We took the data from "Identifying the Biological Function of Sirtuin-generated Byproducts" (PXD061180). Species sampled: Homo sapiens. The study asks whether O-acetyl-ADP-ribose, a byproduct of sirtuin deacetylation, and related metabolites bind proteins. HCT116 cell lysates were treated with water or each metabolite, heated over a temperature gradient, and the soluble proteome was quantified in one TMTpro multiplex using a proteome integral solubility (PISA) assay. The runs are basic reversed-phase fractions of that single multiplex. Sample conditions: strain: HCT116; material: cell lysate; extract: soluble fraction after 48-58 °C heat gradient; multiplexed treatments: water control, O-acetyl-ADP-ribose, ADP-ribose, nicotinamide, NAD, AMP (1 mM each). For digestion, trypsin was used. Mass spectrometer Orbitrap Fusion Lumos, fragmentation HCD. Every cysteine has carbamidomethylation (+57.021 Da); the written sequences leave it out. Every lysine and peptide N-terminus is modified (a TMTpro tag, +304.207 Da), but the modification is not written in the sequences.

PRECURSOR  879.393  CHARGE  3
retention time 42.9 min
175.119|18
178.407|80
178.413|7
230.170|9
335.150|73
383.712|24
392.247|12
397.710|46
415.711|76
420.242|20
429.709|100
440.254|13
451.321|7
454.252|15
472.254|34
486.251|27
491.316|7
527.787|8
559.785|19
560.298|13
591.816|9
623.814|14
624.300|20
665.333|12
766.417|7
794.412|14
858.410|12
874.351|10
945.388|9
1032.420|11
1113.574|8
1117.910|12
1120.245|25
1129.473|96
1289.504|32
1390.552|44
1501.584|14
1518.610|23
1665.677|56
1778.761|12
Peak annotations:
175.119,y1
335.150,y2
874.351,y6
945.388,y7
1032.420,y8
1129.473,y9
1289.504,y10
1390.552,y11
1518.610,y12
1665.677,y13
1778.761,y14
420.242,b1
624.300,b3
858.410,b5
429.709,b5++
486.251,b6++
559.785,b7++
623.814,b8++
1501.584,y12-NH3
560.298,b3-CH4SO
794.412,b5-CH4SO
665.333,b9-H2O++
392.247,a1
Match: DM[+15.9949]GPHIFQTCPSANYFDCR
Match confidence: secure
Molecular formula: C107[13C]7H167N29[15N]2O35S3; Share of listed intensity explained: 63%; Cleavages seen: 13 of 18; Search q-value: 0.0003; Species: Homo sapiens; Neutral mass: 2635.157 Da; Stretches of unproven order: M2-G3, P4-H5, N14-D17